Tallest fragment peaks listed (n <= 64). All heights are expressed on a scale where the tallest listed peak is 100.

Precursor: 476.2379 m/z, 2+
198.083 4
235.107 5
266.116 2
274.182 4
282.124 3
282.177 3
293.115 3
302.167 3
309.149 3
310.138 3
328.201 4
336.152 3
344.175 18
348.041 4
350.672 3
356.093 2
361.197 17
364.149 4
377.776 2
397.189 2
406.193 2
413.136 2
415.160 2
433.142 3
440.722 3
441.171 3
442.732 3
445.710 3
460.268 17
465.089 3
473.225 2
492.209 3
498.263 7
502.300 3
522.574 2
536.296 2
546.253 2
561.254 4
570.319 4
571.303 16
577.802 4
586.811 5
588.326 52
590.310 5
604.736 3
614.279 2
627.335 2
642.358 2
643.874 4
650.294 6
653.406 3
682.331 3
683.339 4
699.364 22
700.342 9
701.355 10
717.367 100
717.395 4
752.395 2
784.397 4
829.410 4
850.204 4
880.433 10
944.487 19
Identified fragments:
ion	m/z
y2	361.197
y3	460.268
y4	588.326
y5	717.367
y6	880.433
y6 2+	440.722
b2	235.107
b3	364.149
b4	492.209
y2-NH3	344.175
y4-H2O	570.319
y4-NH3	571.303
y5-H2O	699.364
y5-NH3	700.342
y5-NH3 2+	350.672
a3	336.152
int(YE)	293.115
Top candidate: AYEQVWR (0.99)
Calculated monoisotopic mass: 950.4610 Da
Mass error: +0.2 ppm
Intensity explained: 62%
Species: Caulobacter vibrioides

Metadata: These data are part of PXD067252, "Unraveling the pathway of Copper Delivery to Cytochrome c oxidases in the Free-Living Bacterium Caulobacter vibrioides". Sample from Caulobacter vibrioides NA1000. Experimental condition: strain: NA1000; material: whole cells. Digestion protease: trypsin. Measured on timsTOF Pro.